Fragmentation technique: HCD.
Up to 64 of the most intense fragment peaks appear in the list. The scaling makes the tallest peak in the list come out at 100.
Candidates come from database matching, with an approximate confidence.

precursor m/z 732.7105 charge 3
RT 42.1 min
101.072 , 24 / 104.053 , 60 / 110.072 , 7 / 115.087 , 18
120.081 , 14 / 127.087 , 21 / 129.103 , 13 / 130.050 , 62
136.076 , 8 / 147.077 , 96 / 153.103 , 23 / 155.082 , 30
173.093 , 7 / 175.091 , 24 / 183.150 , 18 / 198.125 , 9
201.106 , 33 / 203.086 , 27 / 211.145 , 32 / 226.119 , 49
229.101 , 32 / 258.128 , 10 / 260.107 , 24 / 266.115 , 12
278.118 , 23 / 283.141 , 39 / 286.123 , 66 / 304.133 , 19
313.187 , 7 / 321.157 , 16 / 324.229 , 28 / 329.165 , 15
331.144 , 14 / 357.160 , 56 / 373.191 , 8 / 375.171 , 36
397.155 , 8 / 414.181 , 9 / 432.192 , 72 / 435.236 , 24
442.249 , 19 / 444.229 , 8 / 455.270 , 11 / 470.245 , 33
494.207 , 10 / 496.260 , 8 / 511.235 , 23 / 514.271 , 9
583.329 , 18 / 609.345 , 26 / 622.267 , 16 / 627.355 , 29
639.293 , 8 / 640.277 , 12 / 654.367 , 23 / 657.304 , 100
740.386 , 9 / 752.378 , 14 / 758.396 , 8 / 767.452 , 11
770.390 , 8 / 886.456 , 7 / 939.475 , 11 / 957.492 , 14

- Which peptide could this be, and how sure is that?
  - MATPLLMQALPMGALPQGPMQ [99%]

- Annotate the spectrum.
  * 657.304 = y6
* 147.077 = y1
* 432.192 = y4
* 286.123 = b3-H2O
* 130.050 = y1-NH3
* 104.053 = immonium M
* 357.160 = y3-H2O
* 226.119 = int(PQ)
* 283.141 = int(PQG)
* 375.171 = y3
* 470.245 = int(PMGAL)
* 201.106 = int(PM-CO)
* 229.101 = int(PM)
* 211.145 = int(PL)
* 155.082 = int(GP)
* 627.355 = b6
* 324.229 = int(PLL)
* 203.086 = b2
* 609.345 = b6-H2O
* 175.091 = a2
* 101.072 = immonium Q
* 260.107 = y2-H2O
* 654.367 = int(PLLMQA)
* 278.118 = y2
* 511.235 = int(PQGPM)
* 127.087 = int(GP-CO)
* 304.133 = b3
* 583.329 = int(PLLMQ)
* 183.150 = int(PL-CO)
* 331.144 = int(MQA)
* 957.492 = b9
* 640.277 = y6-NH3
* 455.270 = int(PLLM)
* 939.475 = b9-H2O
* 414.181 = y4-H2O
* 740.386 = b7-H2O
* 514.271 = b5
* 198.125 = int(PQ-CO)
* 373.191 = int(LMQ)
* 770.390 = y7
* 444.229 = int(LMQA)
* 758.396 = b7
* 496.260 = b5-H2O
* 886.456 = b8
* 173.093 = int(AT)
* 313.187 = int(QAL)